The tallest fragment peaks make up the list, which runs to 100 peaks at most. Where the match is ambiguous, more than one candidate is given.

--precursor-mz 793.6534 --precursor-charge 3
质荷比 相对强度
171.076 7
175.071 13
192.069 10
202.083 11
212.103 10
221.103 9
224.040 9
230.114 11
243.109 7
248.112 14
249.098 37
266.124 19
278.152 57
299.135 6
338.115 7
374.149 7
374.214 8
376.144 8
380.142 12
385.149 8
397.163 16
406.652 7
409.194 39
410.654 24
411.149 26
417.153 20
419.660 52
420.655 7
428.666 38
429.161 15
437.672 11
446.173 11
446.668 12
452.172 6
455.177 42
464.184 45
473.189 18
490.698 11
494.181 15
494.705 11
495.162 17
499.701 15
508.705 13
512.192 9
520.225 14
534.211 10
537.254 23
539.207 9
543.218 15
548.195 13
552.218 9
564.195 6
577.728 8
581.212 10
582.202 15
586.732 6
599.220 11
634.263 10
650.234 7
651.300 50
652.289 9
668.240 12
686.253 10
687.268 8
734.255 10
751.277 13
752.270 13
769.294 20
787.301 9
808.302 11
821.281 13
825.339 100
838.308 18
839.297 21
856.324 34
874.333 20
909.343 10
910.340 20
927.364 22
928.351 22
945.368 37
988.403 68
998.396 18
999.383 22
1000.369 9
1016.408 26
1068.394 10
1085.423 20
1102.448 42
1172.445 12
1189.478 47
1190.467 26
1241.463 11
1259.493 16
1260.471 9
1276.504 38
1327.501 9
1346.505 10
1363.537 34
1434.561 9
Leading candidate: QHMDSSTSAASSSNYC[Propionamide]NQMMK
Confidence: confident, 99%
Mods: propionamide on C16; Chemical formula: C92H147N29O37S4; Precursor mass error: -0.5 ppm; Matched intensity: 75%; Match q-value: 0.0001; Protein: Ribonuclease pancreatic (RNASE1, P61823); Protein's organism: Bos taurus; Measured neutral mass: 2377.938 Da
Fragment assignments: 175.071 internal SS; 202.083 internal SN; 212.103 internal SAA-H2O; 230.114 internal SAA; 243.109 internal NQ; 248.112 b2-H2O; 249.098 b2-NH3; 266.124 b2; 278.152 y2; 338.115 internal YC[Propionamide]; 374.149 internal NQM; 376.144 internal SSSN; 380.142 b3-NH3; 385.149 b7-H2O^2+; 397.163 b3; 409.194 y3; 417.153 internal C[Propionamide]NQ; 428.666 b8-H2O^2+; 429.161 b8-NH3^2+; 437.672 b8^2+; 464.184 b9-H2O^2+; 473.189 b9^2+; 494.181 b4-H2O; 494.705 y7^2+; 495.162 b4-NH3; 499.701 b10-H2O^2+; 508.705 b10^2+; 512.192 b4; 520.225 y4-NH3; 537.254 y4; 543.218 b11-H2O^2+; 548.195 internal C[Propionamide]NQM; 552.218 b11^2+; 581.212 b5-H2O; 582.202 b5-NH3; 586.732 b12-H2O^2+; 599.220 b5; 634.263 y5-NH3; 651.300 y5; 668.240 b6-H2O; 686.253 b6; 687.268 b14-H2O^2+; 769.294 b7-H2O; 787.301 b7; 808.302 y6-NH3; 825.339 y6; 856.324 b8-H2O; 874.333 b8; 927.364 b9-H2O; 928.351 b9-NH3; 945.368 b9; 988.403 y7; 998.396 b10-H2O; 999.383 b10-NH3; 1016.408 b10; 1085.423 b11-H2O; 1102.448 y8; 1172.445 b12-H2O; 1189.478 y9; 1190.467 b12; 1259.493 b13-H2O; 1260.471 b13-NH3; 1276.504 y10; 1346.505 y11-NH3; 1363.537 y11; 1434.561 y12

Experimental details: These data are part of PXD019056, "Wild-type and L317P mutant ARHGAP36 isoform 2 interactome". The sample analysed here came from Mus musculus. The sample: strain: NIH-3T3; material: fibroblast cells; treatment: retroviral transduction of ARHGAP36-LAP; time: 24 hours after transduction; medium: DMEM with 10% calf serum; extract: LAP tandem affinity purification (anti-GFP and S-protein beads), on-bead digest. Cleaved with trypsin.